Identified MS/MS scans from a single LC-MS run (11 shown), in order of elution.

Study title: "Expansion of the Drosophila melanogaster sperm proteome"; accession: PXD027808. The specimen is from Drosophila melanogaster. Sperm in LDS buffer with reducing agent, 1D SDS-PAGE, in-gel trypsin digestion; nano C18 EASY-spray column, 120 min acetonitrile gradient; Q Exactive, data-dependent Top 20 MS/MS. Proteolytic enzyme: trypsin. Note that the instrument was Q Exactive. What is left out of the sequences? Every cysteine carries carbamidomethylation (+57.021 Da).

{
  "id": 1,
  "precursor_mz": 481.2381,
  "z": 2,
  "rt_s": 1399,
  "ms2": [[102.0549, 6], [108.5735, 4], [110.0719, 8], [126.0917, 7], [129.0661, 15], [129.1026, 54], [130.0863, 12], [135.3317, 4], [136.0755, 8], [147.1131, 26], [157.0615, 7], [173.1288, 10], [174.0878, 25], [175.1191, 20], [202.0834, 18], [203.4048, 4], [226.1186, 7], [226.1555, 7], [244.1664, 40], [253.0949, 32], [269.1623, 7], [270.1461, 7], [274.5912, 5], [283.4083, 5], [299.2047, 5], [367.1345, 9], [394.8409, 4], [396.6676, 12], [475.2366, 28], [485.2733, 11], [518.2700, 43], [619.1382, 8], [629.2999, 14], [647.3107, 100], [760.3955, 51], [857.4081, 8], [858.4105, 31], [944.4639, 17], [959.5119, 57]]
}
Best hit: NSLENTQR
Confidence: strong
Not ruled out: none
Elemental formula: C37H64N14O16
Ion assignments: imm(E) (102.05), a2 (174.09), y1 (175.12), b2 (202.08), y4 (518.27), y5-H2O (629.30), y5 (647.31), y6 (760.40)

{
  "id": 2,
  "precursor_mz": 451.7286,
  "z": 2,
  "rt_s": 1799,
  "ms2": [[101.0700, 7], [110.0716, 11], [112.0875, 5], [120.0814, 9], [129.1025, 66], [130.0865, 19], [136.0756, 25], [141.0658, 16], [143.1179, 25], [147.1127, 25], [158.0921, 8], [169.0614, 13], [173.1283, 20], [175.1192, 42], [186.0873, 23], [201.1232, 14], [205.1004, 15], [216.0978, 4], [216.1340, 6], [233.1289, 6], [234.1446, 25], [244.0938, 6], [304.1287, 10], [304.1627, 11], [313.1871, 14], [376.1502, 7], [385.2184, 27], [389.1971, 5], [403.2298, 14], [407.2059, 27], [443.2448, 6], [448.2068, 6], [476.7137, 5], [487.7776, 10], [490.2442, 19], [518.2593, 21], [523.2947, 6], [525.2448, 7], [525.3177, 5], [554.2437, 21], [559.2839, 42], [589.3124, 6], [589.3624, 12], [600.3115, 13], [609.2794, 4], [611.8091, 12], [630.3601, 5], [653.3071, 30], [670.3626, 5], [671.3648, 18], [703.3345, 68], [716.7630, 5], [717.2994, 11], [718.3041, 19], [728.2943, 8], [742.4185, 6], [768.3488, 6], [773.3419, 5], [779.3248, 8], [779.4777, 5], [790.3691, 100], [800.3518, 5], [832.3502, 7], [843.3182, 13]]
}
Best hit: TMANVPNR
Confidence: strong
Not ruled out: none
Elemental formula: C36H63N13O12S
Ion assignments: imm(R-NH3) (112.09), y1-NH3 (158.09), y1 (175.12), a2 (205.10), b3 (304.13), y6 (670.36)

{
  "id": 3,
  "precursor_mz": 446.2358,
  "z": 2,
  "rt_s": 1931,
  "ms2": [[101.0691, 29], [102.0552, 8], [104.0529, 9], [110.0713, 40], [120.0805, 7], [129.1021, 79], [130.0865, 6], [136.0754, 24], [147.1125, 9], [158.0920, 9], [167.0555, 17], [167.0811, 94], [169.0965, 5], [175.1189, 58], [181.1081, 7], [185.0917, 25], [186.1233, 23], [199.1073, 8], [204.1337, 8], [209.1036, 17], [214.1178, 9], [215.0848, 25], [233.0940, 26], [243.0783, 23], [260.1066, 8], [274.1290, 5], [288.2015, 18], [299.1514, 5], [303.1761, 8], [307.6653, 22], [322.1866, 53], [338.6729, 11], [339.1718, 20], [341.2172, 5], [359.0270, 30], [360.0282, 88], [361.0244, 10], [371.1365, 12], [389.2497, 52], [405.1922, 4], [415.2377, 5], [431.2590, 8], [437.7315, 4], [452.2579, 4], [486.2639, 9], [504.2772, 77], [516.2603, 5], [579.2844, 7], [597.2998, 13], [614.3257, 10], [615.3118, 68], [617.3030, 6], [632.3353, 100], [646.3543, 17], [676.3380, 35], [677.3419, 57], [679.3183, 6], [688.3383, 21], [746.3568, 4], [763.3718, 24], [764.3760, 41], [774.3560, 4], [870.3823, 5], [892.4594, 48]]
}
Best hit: KSPFEQR
Confidence: strong
Not ruled out: none
Elemental formula: C39H62N12O12
Ion assignments: imm(Q) (101.07), imm(E) (102.06), imm(F) (120.08), y1-NH3 (158.09), y1 (175.12), b2-NH3 (199.11), y2 (303.18), y5(2+) (338.67), y4 (579.28), y5 (676.34), y6 (763.37)

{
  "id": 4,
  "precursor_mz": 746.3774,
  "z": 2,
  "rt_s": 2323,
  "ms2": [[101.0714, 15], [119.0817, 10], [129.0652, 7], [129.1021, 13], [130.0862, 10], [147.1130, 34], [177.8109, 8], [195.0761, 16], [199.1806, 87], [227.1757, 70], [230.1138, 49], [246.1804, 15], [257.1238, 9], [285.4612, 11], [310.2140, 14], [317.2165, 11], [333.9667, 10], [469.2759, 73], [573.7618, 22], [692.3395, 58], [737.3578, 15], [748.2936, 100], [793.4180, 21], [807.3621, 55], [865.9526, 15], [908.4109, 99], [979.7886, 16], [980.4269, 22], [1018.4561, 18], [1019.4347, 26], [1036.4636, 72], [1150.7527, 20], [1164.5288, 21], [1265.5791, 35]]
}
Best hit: LLTQQTDSCQAVK
Confidence: very strong
Not ruled out: none
Elemental formula: C61H106N18O23S
Ion assignments: imm(Q) (101.07), y1-H2O (129.10), y1-NH3 (130.09), y1 (147.11), a2 (199.18), b2 (227.18), TQ internal (230.11), y2 (246.18), QQ internal (257.12), b3-H2O (310.21), y3 (317.22), y10-H2O(2+) (573.76), y6 (692.34), prec-H2O(2+) (737.36), y7 (807.36), y8 (908.41), y9-H2O (1018.46), y9-NH3 (1019.43), y9 (1036.46), y10 (1164.53), y11 (1265.58)

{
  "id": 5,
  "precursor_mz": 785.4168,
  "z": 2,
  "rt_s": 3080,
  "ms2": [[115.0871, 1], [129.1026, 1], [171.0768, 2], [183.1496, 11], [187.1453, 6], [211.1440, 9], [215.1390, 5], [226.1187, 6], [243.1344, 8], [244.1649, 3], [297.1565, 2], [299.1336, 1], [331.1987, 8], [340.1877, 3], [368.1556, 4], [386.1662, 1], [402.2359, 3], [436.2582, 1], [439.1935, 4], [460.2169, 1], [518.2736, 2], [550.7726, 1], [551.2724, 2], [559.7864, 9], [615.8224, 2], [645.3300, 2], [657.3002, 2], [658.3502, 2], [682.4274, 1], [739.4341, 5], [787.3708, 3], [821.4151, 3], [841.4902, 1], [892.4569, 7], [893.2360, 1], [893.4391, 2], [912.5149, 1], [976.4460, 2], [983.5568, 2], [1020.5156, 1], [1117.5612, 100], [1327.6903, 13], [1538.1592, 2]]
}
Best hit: IEPLPQAYQQAPSK
Confidence: very strong
Not ruled out: none
Elemental formula: C71H112N18O22
Ion assignments: y1-H2O (129.10), PL-CO internal (183.15), PL internal (211.14), a2 (215.14), PQ internal (226.12), b2 (243.13), PQA internal (297.16), y3 (331.20), b3 (340.19), y4 (402.24), PLPQ internal (436.26), PQAY internal (460.22), y10-NH3(2+) (550.77), y11(2+) (615.82), y6 (658.35), y7 (821.42), y8 (892.46), y9 (1020.52), y10 (1117.56), y12 (1327.69)

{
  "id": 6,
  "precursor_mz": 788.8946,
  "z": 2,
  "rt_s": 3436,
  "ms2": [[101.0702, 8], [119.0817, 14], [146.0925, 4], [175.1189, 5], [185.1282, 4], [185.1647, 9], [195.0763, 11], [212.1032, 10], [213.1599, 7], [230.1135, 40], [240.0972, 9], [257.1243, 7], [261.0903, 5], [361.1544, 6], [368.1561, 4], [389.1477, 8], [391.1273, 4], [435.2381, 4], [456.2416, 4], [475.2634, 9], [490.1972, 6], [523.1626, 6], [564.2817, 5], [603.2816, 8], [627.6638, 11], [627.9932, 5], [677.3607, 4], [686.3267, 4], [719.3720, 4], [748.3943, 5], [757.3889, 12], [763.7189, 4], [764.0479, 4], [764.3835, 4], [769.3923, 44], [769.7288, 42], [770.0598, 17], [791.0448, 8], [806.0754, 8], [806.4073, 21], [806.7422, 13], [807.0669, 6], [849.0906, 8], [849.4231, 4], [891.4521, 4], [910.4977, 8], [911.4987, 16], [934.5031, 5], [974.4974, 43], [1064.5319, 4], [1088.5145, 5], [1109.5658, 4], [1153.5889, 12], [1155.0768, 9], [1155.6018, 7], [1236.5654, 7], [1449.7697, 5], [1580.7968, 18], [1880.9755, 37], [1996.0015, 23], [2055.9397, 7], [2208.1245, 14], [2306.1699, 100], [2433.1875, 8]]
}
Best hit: VLENM(+15.99)PEALELM(+15.99)R
Confidence: strong
Not ruled out: none
Elemental formula: C66H113N17O23S2
Ion assignments: y1 (175.12), a2 (185.16), b2 (213.16), y3 (435.24), b4 (456.24), y4 (564.28), b5 (603.28), y5 (677.36), y6 (748.39), y8-CH4SO (910.50), y8 (974.50)

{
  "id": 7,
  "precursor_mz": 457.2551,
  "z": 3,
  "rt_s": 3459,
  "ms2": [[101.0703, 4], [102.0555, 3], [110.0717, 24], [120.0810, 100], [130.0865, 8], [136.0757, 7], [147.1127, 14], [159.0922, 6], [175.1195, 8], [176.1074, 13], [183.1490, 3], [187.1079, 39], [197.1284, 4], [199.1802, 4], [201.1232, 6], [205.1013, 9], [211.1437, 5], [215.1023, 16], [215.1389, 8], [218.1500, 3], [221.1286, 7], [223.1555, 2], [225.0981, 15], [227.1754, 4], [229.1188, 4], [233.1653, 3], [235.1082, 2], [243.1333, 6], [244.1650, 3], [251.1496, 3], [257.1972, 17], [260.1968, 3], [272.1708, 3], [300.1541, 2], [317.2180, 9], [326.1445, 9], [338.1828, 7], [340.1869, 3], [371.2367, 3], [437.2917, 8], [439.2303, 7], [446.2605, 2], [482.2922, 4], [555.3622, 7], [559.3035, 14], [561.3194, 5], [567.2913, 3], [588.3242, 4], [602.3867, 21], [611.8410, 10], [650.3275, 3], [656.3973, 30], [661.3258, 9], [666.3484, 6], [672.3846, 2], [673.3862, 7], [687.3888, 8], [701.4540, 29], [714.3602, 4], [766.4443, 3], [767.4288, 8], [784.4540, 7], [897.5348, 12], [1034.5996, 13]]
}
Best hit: FTSHIQPLEGLK
Confidence: very strong
Not ruled out: none
Elemental formula: C63H100N16O18
Ion assignments: imm(Q) (101.07), imm(E) (102.06), imm(H) (110.07), imm(F) (120.08), y1-NH3 (130.09), y1 (147.11), PL-CO internal (183.15), PL internal (211.14), LE-CO internal (215.14), a2 (221.13), HI-CO internal (223.16), SH internal (225.10), LE internal (243.13), HI internal (251.15), y2 (260.20), LEG internal (300.15), y3 (317.22), TSH internal (326.14), SHI internal (338.18), PLE internal (340.19), TSHI internal (439.23), y4 (446.26), y10(2+) (561.32), y11(2+) (611.84), y6 (656.40), b6 (714.36), y7-H2O (766.44), y7-NH3 (767.43), y7 (784.45), y8 (897.53), y9 (1034.60)

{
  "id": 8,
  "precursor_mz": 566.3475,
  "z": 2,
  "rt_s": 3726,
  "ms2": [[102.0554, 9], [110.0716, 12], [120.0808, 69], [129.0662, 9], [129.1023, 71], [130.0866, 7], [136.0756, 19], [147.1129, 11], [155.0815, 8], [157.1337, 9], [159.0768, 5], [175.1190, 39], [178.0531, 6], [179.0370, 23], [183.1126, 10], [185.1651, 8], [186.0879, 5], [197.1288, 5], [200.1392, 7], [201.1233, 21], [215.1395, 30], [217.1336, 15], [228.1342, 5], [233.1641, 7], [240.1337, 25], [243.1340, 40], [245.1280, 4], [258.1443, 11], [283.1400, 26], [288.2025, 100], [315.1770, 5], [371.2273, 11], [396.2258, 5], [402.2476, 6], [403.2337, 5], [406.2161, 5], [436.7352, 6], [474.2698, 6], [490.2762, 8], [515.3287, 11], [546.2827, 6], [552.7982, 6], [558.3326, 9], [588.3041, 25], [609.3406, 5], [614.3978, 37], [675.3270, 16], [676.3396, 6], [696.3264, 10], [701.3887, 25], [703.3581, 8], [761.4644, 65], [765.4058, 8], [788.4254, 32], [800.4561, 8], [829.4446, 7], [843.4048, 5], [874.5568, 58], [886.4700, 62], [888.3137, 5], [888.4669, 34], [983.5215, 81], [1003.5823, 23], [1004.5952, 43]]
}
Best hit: KEIFVILNR
Confidence: very strong
Not ruled out: none
Elemental formula: C53H90N14O13
Ion assignments: imm(E) (102.06), imm(F) (120.08), y1 (175.12), b2-H2O (240.13), b2 (258.14), b3 (371.23), y3 (402.25), y4 (515.33), y5 (614.40), y6 (761.46), y7 (874.56), y8 (1003.58)

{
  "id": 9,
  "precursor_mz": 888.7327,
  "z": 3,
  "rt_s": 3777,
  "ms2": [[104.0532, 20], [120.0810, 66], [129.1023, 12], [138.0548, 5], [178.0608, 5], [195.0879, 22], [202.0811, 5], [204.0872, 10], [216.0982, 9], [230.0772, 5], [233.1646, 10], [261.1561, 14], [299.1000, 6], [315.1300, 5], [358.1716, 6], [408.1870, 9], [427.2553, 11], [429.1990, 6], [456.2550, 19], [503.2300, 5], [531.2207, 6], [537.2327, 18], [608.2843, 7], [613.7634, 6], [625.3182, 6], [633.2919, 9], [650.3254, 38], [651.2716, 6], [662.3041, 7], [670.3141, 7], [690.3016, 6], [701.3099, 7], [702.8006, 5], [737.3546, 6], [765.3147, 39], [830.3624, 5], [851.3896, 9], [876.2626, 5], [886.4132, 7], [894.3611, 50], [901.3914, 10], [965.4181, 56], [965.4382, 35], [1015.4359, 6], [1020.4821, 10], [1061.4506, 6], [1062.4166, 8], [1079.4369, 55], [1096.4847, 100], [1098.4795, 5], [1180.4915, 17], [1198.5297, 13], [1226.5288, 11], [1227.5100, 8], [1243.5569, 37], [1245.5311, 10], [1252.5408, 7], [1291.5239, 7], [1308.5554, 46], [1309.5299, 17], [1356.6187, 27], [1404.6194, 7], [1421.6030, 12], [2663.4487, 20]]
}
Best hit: GHLDNISNNMFIGATNAENNEM(+15.99)NK
Confidence: very strong
Not ruled out: none
Elemental formula: C108H170N34O41S2
Ion assignments: imm(M) (104.05), imm(F) (120.08), y1-H2O (129.10), b2 (195.09), SN internal (202.08), TN internal (216.10), DN internal (230.08), y2 (261.16), NAE internal (315.13), ATNA internal (358.17), y3 (408.19), y9-H2O(2+) (531.22), b5 (537.23), b11-NH3(2+) (613.76), b6-NH3 (633.29), b6 (650.33), y5 (651.27), b12-NH3(2+) (670.31), y13-NH3(2+) (702.80), b7 (737.35), y6 (765.31), y7-CH4SO (830.36), b8 (851.39), y7 (894.36), y8 (965.42), b9 (965.44), y9-CH4SO (1015.44), y9-H2O (1061.45), y9-NH3 (1062.42), y9 (1079.44), b10 (1096.48), y10 (1180.49), b11-NH3 (1226.53), b11 (1243.56), y12-NH3 (1291.52), y12 (1308.56), b12 (1356.62), y13-NH3 (1404.62)

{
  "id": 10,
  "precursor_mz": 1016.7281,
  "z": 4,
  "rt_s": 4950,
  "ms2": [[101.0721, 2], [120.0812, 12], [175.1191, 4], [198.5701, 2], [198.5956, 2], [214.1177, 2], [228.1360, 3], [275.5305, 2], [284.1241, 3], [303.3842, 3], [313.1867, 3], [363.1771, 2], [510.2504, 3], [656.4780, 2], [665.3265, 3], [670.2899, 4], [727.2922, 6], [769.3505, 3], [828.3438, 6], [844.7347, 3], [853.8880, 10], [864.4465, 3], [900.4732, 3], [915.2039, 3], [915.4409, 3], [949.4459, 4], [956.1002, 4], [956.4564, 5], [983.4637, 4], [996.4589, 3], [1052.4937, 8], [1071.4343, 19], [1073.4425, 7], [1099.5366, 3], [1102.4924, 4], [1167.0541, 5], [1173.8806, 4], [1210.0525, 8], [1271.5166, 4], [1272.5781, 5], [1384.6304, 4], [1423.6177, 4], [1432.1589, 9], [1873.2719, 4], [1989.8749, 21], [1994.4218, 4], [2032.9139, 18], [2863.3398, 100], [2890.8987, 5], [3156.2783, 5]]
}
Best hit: DGVTLQHISPDGHEGYPGELTTNINFSLNETGCFGMR
Confidence: strong
Not ruled out: none
Elemental formula: C174H263N49O60S2
Ion assignments: imm(F) (120.08), y1 (175.12), PGE internal (284.12), y3 (363.18), y4 (510.25), y5 (670.29), y6 (727.29), y7 (828.34), b24(3+) (844.73), b16(2+) (853.89), b8 (864.45), y9 (1071.43), y19(2+) (1102.49), b23(2+) (1210.05), b27-NH3(2+) (1432.16), b19 (1989.87), b27-NH3 (2863.34)

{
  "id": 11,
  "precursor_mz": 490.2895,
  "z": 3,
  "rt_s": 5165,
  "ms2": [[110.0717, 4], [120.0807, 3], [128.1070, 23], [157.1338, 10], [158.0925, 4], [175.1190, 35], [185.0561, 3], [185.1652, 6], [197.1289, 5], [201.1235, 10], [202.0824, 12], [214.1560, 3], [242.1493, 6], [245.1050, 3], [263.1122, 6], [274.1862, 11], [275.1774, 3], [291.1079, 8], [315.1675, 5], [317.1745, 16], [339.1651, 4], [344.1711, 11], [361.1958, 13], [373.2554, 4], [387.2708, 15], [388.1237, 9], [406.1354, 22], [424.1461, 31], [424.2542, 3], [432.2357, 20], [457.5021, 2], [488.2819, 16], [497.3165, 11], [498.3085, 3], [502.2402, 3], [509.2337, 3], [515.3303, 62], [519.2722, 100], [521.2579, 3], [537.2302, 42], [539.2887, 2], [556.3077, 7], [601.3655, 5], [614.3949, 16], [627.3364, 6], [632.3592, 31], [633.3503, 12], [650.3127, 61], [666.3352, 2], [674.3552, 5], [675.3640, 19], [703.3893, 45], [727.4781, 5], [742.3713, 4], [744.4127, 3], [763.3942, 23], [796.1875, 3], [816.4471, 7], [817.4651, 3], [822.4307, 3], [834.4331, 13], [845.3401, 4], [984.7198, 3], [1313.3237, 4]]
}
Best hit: SNLQIADLVQLVR
Confidence: very strong
Not ruled out: none
Elemental formula: C64H113N19O20
Ion assignments: y1-NH3 (158.09), y1 (175.12), b2-NH3 (185.06), b2 (202.08), y2 (274.19), b3 (315.17), y3 (387.27), y4-H2O (497.32), y4-NH3 (498.31), y4 (515.33), b5-NH3 (539.29), b5 (556.31), y5 (614.39), b6 (627.34), y6 (727.48), b7 (742.37)